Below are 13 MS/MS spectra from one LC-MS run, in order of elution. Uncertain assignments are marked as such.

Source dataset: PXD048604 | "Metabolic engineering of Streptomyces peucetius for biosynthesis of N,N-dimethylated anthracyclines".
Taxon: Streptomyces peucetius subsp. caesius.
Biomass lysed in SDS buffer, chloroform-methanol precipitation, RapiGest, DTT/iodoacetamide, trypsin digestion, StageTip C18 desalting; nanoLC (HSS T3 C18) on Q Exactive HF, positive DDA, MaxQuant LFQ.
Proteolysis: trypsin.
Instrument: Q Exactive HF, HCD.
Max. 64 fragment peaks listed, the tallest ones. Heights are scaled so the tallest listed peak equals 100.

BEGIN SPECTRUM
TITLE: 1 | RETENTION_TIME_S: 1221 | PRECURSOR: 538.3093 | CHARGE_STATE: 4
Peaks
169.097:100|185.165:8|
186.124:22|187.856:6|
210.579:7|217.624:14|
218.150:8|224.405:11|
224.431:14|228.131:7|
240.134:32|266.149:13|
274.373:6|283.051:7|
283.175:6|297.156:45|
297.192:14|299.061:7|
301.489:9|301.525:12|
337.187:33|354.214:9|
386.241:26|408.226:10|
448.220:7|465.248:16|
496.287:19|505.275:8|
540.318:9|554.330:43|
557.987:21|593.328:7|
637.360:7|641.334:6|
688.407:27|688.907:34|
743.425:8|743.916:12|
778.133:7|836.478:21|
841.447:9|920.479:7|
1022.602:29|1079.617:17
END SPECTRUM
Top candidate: AAPAPAPAQPAKPAATK(cam)PAPAAK
How sure: very weak
Identified fragments: y2 218.150, b3 240.134, internal-PAP 266.149, internal-PAQ 297.156, internal-PAK 297.192, internal-APAP 337.187, internal-K(cam)PA 354.214, y4 386.241, b5 408.226, internal-PAPAQ 465.248, internal-PAPAPA 505.275, y11^2 540.318, y6 554.330, y17^3 557.987, y14^2 688.407, y14^2 13C 688.907, y15-H2O^2 743.425, y15-NH3^2 743.916, y17^2 836.478, y11 1079.617

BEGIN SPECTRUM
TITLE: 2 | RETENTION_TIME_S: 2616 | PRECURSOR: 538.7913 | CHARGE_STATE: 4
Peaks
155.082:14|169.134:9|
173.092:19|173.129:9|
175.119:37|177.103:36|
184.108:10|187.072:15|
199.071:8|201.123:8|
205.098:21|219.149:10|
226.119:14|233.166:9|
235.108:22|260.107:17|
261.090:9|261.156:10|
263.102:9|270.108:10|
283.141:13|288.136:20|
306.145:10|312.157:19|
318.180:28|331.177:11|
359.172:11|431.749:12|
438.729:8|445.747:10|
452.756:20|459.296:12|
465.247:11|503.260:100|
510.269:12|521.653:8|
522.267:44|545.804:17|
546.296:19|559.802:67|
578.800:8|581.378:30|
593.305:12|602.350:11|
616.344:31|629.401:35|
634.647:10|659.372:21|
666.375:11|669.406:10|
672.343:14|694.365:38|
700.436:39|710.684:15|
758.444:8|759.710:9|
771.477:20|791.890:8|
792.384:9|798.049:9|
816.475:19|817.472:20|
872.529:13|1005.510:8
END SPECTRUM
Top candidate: LADRTHPVDLLVNNAGFGNK at M+1
How sure: very strong
Mods: none; Formula: C94H151N29O29; Intensity explained: 34%; Bonds covered: 11 of 19; Residues the ladder does not order: A2-H6, P7-V8, V12-N14, N19-K20
Identified fragments: y2 261.156, internal-PVD 312.157, y3 318.180, b8^2 445.747, y4 465.247, b9^2 503.260, y19^4 510.269, y5 522.267, b10^2 559.802, y6 593.305, b11^2 616.344, b6 694.365, b9 1005.510

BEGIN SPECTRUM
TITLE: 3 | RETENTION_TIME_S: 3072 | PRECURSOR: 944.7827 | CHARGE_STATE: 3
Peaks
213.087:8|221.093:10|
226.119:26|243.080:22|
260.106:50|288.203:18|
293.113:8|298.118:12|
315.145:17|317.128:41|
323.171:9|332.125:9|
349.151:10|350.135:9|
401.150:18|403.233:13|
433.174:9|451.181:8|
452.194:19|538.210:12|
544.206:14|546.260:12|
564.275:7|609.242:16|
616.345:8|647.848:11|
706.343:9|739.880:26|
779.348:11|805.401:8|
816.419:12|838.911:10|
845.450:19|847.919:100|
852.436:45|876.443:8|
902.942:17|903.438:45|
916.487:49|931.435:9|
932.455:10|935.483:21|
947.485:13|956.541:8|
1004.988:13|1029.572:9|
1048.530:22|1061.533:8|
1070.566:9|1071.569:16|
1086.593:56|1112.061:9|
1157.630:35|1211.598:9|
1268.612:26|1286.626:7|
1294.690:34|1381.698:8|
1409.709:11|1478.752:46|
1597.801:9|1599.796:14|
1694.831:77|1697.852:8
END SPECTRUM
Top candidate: MQGYETLWQPGMDHAGIATQNVVER at M+1
How sure: very strong
Mods: none; Formula: C122H187N35O39S2; Intensity explained: 62%; Bonds covered: 15 of 24; Residues the ladder does not order: M1-Q2, Y4-E5, W8-Q9, P10-M12, T19-Q20, N21-V22, V23-R25
Identified fragments: internal-GY 221.093, internal-QP 226.119, b2-NH3 243.080, b2 260.106, internal-YE 293.113, internal-WQ 315.145, b3 317.128, internal-GYE-H2O 332.125, internal-QGY 349.151, internal-GYE 350.135, internal-PGMD 401.150, y3 403.233, internal-GYET 451.181, internal-PGMDH 538.210, y5 616.345, y12^2 647.848, y16-H2O^2 838.911, y7 845.450, y16^2 847.919, y17-H2O^2 902.942, y17-NH3^2 903.438, y8 916.487, y18^2 1004.988, y9 1029.572, y19^2 1061.533, y10 1086.593, y20^2 1112.061, y11 1157.630, y23^2 1286.626, y12 1294.690, y13 1409.709, y16 1694.831

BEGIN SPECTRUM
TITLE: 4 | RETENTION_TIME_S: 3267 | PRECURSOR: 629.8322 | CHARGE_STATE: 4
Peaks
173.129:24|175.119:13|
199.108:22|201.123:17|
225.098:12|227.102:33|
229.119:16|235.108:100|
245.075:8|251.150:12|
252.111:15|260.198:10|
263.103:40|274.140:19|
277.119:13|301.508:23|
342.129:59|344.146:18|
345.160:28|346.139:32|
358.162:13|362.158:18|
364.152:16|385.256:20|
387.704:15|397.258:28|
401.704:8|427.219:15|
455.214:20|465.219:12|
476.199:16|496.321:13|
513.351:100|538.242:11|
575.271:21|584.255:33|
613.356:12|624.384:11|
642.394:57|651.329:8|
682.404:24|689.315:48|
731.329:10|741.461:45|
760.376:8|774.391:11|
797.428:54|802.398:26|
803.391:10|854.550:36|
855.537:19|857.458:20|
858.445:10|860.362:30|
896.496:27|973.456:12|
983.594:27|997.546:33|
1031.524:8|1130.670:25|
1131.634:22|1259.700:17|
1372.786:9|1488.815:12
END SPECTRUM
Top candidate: SHHNVGGLPEDLEFELVEPLRK at M+1
How sure: very strong
Mods: none; Formula: C112H175N31O35; Intensity explained: 46%; Bonds covered: 14 of 21; Residues the ladder does not order: S1-H2, P9-D11, P19-K22
Identified fragments: b2 225.098, internal-PED 342.129, b3-H2O 344.146, b7^2 345.160, internal-EDL 358.162, b3 362.158, b8^2 401.704, internal-LPED 455.214, b4 476.199, y4-NH3 496.321, y4 513.351, b5 575.271, internal-PEDLE 584.255, y5-H2O 624.384, y5 642.394, b7 689.315, internal-PEDLEF 731.329, y6 741.461, b8 802.398, y7 854.550, y14^2 857.458, y8 983.594, y9 1130.670, y10 1259.700, y11 1372.786

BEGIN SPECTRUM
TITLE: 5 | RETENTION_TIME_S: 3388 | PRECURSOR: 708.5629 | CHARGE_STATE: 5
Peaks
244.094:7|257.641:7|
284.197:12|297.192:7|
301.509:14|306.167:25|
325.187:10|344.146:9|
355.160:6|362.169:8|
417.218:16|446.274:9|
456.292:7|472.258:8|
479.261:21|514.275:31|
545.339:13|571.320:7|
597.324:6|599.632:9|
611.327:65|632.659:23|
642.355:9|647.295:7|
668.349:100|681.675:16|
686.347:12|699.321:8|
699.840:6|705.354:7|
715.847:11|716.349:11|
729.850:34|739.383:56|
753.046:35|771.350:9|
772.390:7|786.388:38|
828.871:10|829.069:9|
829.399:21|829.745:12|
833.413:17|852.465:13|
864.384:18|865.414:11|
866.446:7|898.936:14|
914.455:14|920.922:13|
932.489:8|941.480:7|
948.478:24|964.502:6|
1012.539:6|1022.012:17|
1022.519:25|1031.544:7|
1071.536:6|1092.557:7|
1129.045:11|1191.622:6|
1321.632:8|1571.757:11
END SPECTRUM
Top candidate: LGGPHGRPEYEAGHIPGAVFVDLDAELAGPPGAGGR at M+2
How sure: strong
Mods: none; Formula: C157H238N46O48; Intensity explained: 68%; Bonds covered: 16 of 35; Residues the ladder does not order: L1-P4, H5-G13, P16-A18, L23-D24, A25-E26, G32-R36
Identified fragments: y6^2 257.641, a4 297.192, y7^2 306.167, b4 325.187, internal-DLD 344.146, internal-FVD 362.169, y5 417.218, internal-PGAVF 472.258, y6 514.275, internal-PGAVFV 571.320, b18^3 599.632, y7 611.327, b19^3 632.659, y8 668.349, b20^3 681.675, b14^2 729.850, y9 739.383, b22^3 753.046, b15^2 786.388, b24^3 829.069, b24^3 13C 829.399, y10 852.465, b18^2 898.936, b19^2 948.478, y11-NH3 964.502, b20^2 1022.012, b20^2 13C 1022.519, y22-NH3^2 1031.544, b21^2 1071.536, b22^2 1129.045, b13 1321.632, b15 1571.757

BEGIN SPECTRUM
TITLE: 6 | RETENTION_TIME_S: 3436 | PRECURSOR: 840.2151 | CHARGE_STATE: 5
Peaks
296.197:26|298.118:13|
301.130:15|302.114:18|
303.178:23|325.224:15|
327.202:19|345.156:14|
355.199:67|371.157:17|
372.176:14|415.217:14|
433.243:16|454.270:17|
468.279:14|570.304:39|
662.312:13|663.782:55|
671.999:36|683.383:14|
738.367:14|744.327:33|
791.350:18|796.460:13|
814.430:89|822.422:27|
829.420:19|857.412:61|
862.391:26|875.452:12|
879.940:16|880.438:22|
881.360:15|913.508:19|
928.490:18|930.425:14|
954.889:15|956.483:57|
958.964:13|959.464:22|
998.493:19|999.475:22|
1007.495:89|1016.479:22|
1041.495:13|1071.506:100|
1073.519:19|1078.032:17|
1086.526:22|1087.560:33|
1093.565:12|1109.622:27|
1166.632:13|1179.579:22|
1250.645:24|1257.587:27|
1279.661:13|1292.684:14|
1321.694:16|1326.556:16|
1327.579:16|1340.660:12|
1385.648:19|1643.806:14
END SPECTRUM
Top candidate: SVDRDGNLVDWQTGPVVWGTPGTN(deam)GQHAYYQLIHQGTK at M+1
How sure: strong
Mods: deamidation on N24; Formula: C186H275N53O59; Intensity explained: 60%; Bonds covered: 19 of 37; Residues the ladder does not order: S1-N7, T13-V17, G22-T23, G25-H27, Y29-Q31, Q35-K38
Identified fragments: internal-PVV 296.197, internal-DW 302.114, internal-NLV 327.202, internal-WGT 345.156, internal-TGPV 355.199, internal-PGTN(deam) 371.157, y4 433.243, y5 570.304, y18^3 671.999, y6 683.383, b7 744.327, y7 796.460, y14^2 822.422, a8 829.420, b8 857.412, y15^2 879.940, y15^2 13C 880.438, a9 928.490, b9 956.483, y17^2 958.964, y17^2 13C 959.464, y18-H2O^2 998.493, y18^2 1007.495, b19^2 1041.495, b10 1071.506, y20-NH3^2 1078.032, y20^2 1086.526, y21^2 1179.579, y10 1250.645, b11 1257.587, y11 1321.694, b12 1385.648, y14 1643.806

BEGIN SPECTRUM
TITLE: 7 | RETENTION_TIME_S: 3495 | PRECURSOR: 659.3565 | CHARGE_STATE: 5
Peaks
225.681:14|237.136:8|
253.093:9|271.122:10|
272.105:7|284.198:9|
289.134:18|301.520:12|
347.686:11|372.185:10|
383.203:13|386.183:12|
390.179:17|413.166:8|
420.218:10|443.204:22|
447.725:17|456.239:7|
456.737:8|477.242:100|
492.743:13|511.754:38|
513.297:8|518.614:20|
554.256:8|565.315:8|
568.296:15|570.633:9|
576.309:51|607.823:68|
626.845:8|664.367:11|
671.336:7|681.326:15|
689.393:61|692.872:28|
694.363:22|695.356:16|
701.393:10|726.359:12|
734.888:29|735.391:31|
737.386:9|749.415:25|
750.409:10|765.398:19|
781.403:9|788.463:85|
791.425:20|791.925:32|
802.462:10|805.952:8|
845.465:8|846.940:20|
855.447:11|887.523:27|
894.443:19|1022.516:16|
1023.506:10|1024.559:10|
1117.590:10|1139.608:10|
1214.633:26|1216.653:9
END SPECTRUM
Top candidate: C(cam)KTPFHNVIKDAGIQLSEIDHVVLVGGSTR at M+2
How sure: very strong
Mods: carbamidomethylation on C1; Formula: C144H236N42O44S; Intensity explained: 54%; Bonds covered: 16 of 29; Residues the ladder does not order: C1-K2, P4-H6, I9-I14, S17-E18, D20-H21, G27-R30
Identified fragments: internal-HV 237.136, internal-DH 253.093, b2-H2O 271.122, b2-NH3 272.105, b2 289.134, internal-KDAG 372.185, b6^2 386.183, b3 390.179, y4 420.218, b7^2 443.204, y5 477.242, b8^2 492.743, b15^3 570.633, y6 576.309, y12^2 626.845, y7 689.393, b13-NH3^2 726.359, y14^2 734.888, y14^2 13C 735.391, y8 788.463, b14^2 791.425, b14^2 13C 791.925, b15-NH3^2 846.940, b15^2 855.447, y9 887.523, y20-H2O^2 1024.559, y11 1139.608

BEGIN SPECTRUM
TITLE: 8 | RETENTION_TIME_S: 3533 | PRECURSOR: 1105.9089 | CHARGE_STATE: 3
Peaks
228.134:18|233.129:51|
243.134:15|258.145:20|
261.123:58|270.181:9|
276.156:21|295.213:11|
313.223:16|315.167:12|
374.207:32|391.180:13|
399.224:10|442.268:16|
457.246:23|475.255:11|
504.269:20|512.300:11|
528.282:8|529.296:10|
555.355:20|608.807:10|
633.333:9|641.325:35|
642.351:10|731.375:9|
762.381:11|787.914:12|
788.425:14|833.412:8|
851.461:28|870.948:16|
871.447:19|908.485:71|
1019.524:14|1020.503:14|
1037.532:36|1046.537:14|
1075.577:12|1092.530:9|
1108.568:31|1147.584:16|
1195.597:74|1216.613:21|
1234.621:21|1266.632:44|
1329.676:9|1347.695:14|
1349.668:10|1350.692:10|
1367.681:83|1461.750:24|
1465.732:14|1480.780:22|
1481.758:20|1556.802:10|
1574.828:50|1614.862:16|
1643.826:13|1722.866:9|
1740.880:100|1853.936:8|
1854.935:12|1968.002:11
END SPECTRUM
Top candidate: AKIELSSSTETSINLPYITASAEGPLHLDEK at M+1
How sure: very strong
Mods: none; Formula: C145H236N36O52; Intensity explained: 86%; Bonds covered: 22 of 30; Residues the ladder does not order: A1-I3, S6-E10, P25-L26, E30-K31
Identified fragments: internal-IN 228.134, internal-PY-CO 233.129, internal-IE 243.134, y2-H2O 258.145, internal-PY 261.123, y2 276.156, b3-H2O 295.213, b3 313.223, internal-SIN 315.167, internal-LPY 374.207, y3 391.180, b4 442.268, internal-PYIT 475.255, y4 504.269, b5 555.355, b12-H2O^2 608.807, y5 641.325, b14^2 731.375, b15^2 787.914, y7 851.461, y16^2 870.948, y16^2 13C 871.447, y8 908.485, y9-H2O 1019.524, y9-NH3 1020.503, y9 1037.532, b10 1046.537, y20-H2O^2 1075.577, y10 1108.568, b11 1147.584, y11 1195.597, b12-H2O 1216.613, b12 1234.621, y12 1266.632, b13-H2O 1329.676, b13 1347.695, y13-H2O 1349.668, y13 1367.681, b14 1461.750, y14 1480.780, b15-H2O 1556.802, b15 1574.828, y15 1643.826, y16-H2O 1722.866, y16 1740.880, y17 1853.936, y17 13C 1854.935, y18 1968.002

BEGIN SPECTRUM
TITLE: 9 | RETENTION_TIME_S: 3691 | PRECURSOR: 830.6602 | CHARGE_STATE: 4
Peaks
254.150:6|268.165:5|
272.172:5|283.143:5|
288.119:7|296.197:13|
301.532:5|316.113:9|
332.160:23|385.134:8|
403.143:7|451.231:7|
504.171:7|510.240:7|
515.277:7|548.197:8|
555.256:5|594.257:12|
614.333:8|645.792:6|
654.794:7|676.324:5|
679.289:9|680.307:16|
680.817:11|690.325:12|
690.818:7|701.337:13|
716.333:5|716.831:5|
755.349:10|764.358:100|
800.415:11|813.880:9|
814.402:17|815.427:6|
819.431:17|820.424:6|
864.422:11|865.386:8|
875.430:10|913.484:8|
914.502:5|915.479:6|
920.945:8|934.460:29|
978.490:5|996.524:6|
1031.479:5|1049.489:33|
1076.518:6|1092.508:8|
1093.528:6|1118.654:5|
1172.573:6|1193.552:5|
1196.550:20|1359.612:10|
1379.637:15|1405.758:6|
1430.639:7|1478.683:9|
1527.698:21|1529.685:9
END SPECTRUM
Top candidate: DAESYLGEKVTDAVITVPAYFN(deam)DSERQATK at M+1
How sure: strong
Mods: deamidation on N22; Formula: C145H224N36O53; Intensity explained: 63%; Bonds covered: 17 of 29; Residues the ladder does not order: D1-E3, Y5-L6, G7-V10, S24-K30
Identified fragments: internal-VPA 268.165, a3 288.119, b3 316.113, internal-PAY 332.160, b4-H2O 385.134, b4 403.143, b5-H2O 548.197, b12-H2O^2 645.792, b12^2 654.794, b6 679.289, y11^2 680.307, b13^2 690.325, y13-H2O^2 755.349, y13^2 764.358, y14^2 813.880, y7 819.431, y15^2 864.422, y16^2 920.945, y8 934.460, y9-H2O 1031.479, y9 1049.489, b10 1092.508, b11 1193.552, y10 1196.550, y11 1359.612, b13 1379.637, y12 1430.639, b14 1478.683, y13 1527.698

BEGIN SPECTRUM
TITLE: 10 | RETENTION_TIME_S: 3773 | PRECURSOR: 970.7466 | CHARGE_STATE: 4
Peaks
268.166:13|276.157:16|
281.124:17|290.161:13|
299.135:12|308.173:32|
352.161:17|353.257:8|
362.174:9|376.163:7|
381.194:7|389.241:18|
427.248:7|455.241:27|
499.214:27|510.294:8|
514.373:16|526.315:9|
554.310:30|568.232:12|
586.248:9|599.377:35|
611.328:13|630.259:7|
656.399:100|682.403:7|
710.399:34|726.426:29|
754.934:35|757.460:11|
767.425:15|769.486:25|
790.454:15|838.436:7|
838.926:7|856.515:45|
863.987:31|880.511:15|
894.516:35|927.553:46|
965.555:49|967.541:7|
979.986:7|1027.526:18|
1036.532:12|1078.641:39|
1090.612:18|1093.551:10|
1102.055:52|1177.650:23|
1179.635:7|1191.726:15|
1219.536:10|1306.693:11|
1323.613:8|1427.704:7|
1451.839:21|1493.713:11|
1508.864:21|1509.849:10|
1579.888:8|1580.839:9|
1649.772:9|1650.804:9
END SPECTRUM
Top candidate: GIHFVGVGISGGEEGALHGPSIMPGGSAESYASLGPLLEK at M+2
How sure: very strong
Mods: none; Formula: C172H269N45O55S; Intensity explained: 58%; Bonds covered: 22 of 39; Residues the ladder does not order: G1-H3, G12-S21, P24-A28, P36-L37, E39-K40
Identified fragments: internal-LGP 268.166, y2 276.157, b3-H2O 290.161, internal-PGGS 299.135, b3 308.173, y3 389.241, a4 427.248, b4 455.241, internal-PGGSAE 499.214, a5 526.315, b5 554.310, y5 599.377, b6 611.328, y6 656.399, a7 682.403, b7 710.399, b8 767.425, y7 769.486, y17^2 838.436, y8 856.515, b9 880.511, y9 927.553, b10 967.541, b21^2 979.986, b22-H2O^2 1027.526, b22^2 1036.532, y10 1090.612, b23^2 1102.055, y11 1177.650, y12 1306.693, y29^2 1427.704

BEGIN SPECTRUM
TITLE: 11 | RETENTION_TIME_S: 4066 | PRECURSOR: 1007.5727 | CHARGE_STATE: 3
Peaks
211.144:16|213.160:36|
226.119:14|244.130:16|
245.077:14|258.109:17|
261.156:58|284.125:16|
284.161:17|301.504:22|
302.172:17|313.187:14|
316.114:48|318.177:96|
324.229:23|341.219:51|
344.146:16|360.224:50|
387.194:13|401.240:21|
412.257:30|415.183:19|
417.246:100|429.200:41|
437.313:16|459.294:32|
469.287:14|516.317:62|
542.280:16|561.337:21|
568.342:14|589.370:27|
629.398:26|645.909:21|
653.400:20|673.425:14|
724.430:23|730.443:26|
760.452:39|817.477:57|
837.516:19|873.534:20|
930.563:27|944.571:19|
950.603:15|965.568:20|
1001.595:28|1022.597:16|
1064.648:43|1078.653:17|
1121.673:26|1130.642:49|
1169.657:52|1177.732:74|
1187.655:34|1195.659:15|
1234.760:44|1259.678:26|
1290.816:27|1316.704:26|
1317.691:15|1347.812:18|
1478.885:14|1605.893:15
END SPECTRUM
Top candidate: none found

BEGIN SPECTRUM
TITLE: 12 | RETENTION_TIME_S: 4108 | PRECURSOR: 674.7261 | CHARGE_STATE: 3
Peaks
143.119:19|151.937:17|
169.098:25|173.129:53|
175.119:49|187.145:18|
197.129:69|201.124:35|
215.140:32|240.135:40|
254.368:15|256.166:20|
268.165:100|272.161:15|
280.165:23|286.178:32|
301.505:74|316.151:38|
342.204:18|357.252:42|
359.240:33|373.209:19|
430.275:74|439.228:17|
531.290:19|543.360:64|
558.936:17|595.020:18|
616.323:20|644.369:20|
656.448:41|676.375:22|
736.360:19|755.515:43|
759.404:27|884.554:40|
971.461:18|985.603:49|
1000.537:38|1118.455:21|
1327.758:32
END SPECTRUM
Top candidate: LTAVPAAAGADVTEVLLAALR
How sure: very strong
Mods: none; Formula: C90H156N24O28; Intensity explained: 68%; Bonds covered: 11 of 20; Residues the ladder does not order: L1-T2, V4-A8, G9-V12, A19-L20
Identified fragments: internal-PA 169.098, internal-VT-CO 173.129, y1 175.119, a2 187.145, b2-H2O 197.129, internal-VT 201.124, b2 215.140, internal-PAA 240.135, internal-LAA 256.166, b3-H2O 268.165, internal-TAV 272.161, b3 286.178, internal-DVT 316.151, internal-EVL 342.204, y3 359.240, y4 430.275, internal-PAAAGA 439.228, y5 543.360, y6 656.448, y7 755.515, y8 884.554, y9 985.603, y13 1327.758

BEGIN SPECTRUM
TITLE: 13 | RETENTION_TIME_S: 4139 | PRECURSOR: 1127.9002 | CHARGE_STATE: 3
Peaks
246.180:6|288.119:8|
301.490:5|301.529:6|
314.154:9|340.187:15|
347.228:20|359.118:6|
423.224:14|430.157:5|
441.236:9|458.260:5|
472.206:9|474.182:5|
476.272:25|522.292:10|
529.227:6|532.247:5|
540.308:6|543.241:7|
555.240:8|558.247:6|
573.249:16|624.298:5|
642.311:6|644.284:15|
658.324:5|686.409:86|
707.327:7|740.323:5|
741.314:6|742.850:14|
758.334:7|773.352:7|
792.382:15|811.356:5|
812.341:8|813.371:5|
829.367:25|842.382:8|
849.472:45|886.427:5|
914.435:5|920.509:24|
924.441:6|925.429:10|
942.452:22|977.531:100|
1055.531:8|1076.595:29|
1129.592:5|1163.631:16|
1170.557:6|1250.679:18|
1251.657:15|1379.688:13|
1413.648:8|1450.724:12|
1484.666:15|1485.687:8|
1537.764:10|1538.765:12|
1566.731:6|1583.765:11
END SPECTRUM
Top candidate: AEASDVANAILDGADAVM(ox)LSAESSVGAYPIETVK at M+1
How sure: strong
Mods: oxidation on M18; Formula: C144H234N36O55S; Intensity explained: 75%; Bonds covered: 23 of 33; Residues the ladder does not order: A1-D5, G13-D15, M18-L19, E22-S23, P29-I30, V33-K34
Identified fragments: y2 246.180, internal-EAS 288.119, internal-PIE 340.187, y3 347.228, internal-DGAD 359.118, internal-PIET 441.236, y4-H2O 458.260, b5 474.182, y4 476.272, b6-H2O 555.240, b6 573.249, b7 644.284, y6 686.409, b8-H2O 740.323, b8-NH3 741.314, b8 758.334, b9-H2O 811.356, b9-NH3 812.341, b9 829.367, y7 849.472, y8 920.509, b10-H2O 924.441, b10-NH3 925.429, b10 942.452, y9 977.531, b11 1055.531, y10 1076.595, y11 1163.631, b12 1170.557, y13 1379.688, b15 1413.648, y14 1450.724, b16 1484.666, y15 1537.764, y15 13C 1538.765, b17-NH3 1566.731, b17 1583.765